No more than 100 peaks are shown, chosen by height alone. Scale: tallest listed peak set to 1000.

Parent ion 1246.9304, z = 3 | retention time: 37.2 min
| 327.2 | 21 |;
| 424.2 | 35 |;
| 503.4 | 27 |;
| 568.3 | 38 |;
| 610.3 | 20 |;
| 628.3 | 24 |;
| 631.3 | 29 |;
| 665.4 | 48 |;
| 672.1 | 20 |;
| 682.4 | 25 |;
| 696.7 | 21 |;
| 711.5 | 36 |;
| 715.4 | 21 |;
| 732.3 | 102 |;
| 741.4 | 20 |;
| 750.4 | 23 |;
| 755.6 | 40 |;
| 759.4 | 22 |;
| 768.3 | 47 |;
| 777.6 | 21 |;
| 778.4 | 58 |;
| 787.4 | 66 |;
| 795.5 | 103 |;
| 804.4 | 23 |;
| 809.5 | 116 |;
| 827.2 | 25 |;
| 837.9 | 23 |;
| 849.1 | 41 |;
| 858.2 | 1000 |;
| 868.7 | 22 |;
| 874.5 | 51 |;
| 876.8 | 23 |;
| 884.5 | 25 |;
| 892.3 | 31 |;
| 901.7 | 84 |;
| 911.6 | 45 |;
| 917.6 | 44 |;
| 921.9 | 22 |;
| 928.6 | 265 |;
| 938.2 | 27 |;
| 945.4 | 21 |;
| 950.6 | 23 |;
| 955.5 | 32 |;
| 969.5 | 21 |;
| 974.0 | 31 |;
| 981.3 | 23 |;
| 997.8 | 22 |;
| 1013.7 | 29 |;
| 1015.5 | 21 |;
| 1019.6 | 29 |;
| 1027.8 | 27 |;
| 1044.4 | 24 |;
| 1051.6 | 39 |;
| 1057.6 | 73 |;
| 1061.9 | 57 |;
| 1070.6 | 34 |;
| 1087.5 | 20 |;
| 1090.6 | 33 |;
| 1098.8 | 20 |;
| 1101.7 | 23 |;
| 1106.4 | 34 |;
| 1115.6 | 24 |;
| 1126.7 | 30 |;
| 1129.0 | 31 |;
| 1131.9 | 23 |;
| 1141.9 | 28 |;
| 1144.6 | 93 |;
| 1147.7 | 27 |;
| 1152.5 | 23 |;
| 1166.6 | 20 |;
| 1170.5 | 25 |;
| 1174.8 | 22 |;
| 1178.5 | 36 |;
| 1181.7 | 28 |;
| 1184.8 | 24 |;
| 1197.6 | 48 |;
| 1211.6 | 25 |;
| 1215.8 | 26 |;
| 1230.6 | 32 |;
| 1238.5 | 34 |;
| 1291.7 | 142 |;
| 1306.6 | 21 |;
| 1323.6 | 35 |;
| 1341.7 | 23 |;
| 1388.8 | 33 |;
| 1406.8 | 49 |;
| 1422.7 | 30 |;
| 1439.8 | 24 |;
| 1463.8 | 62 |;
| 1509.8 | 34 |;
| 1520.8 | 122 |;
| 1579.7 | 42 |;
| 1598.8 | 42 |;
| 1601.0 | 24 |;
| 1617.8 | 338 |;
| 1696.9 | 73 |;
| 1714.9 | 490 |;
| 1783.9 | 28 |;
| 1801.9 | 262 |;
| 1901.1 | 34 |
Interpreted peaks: y(4)+ (503.4) | y(8)+ (928.6) | y(9)+ +E (1057.6) | y(10)+ +S (1144.6) | y(11)+ +F (1291.7) | y(12)+ +D (1406.8) | y(13)+ +G (1463.8) | y(14)+ +G (1520.8) | y(15)+ +P (1617.8) | y(15)++ (809.5) | y(16)+ +P (1714.9) | y(16)++ (858.2) | y(17)+ +S (1801.9) | y(17)++ (901.7) | y(18)+ +V (1901.1) | b(5)+ (568.3) | b(6)+ +N (682.4) | b(7)+ +I (795.5) | b(14)+ (1439.8) | b(18)++ (884.5) | b(20)++ +AV (969.5) | b(28)++ (1341.7) | y(6)-NH3+ (715.4) | y(10)-H2O+ (1126.7) | y(12)-H2O+ (1388.8) | y(16)-H2O+ (1696.9) | y(17)-H2O+ (1783.9) | b(7)-NH3+ (778.4) | b(11)-H2O+ (1178.5) | b(13)-NH3+ (1323.6) | b(16)-H2O+ (1579.7) | y(6)+ or y(13)++ (732.3)
Match: AGYFENINGTEGSVSAIGAVSPPGGDFSEPVTQNTLR
Match probability: 0.99
Mods: none | Formula: C162H248N44O58 | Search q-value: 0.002

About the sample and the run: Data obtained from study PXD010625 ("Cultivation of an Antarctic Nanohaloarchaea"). Sample details: run type: fraction series; organism: Candidatus Nanohaloarchaeum antarcticus with Halorubrum lacusprofundi (enrichment co-culture); material: cells (whole cell protein extract); extract: SDS-PAGE gel slice, in-gel trypsin digest; fraction: gel slice 95-175 kDa. The peptides result from digestion with trypsin. The mass spectrometer used for acquisition was Orbitrap Fusion Lumos. Fragment tolerance: 0.5 m/z.